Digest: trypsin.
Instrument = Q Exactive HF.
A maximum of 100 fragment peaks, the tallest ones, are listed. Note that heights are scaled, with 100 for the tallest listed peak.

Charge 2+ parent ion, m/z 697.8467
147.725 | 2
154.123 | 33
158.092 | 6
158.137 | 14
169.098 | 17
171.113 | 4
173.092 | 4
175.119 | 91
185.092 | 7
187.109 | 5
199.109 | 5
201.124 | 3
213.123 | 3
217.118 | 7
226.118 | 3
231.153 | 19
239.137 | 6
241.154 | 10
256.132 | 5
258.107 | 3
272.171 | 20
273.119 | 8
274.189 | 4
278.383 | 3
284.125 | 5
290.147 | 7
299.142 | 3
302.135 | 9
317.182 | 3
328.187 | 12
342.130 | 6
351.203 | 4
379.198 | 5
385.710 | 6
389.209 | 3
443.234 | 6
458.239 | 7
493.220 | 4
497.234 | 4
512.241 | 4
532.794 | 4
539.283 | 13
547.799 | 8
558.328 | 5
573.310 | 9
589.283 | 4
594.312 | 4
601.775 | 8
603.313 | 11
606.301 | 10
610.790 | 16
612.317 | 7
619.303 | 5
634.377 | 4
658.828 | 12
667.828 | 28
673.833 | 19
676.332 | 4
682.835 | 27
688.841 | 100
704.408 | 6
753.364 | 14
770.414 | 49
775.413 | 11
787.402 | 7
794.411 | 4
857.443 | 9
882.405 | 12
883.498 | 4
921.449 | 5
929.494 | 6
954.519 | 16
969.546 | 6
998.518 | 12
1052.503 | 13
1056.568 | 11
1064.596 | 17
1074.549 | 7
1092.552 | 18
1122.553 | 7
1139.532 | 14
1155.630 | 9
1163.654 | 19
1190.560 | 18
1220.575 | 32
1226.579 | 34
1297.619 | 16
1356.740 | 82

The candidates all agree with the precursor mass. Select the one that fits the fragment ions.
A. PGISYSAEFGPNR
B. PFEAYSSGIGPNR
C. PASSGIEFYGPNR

Answer: C
Matching the b and y ions to the spectrum gives 5 for A, 5 for B and 12 for C.

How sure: 90%
Fragment matches: precursor-H2O++ at 688.84, y1 at 175.12, y11 at 1226.58, b12 at 1220.58, b2 at 169.10, y12 at 1297.62, y6 at 753.36, y10 at 1139.53, y9 at 1052.50, y7 at 882.41, y5 at 606.30, y1-NH3 at 158.09, y4 at 443.23, b3 at 256.13, y5-NH3 at 589.28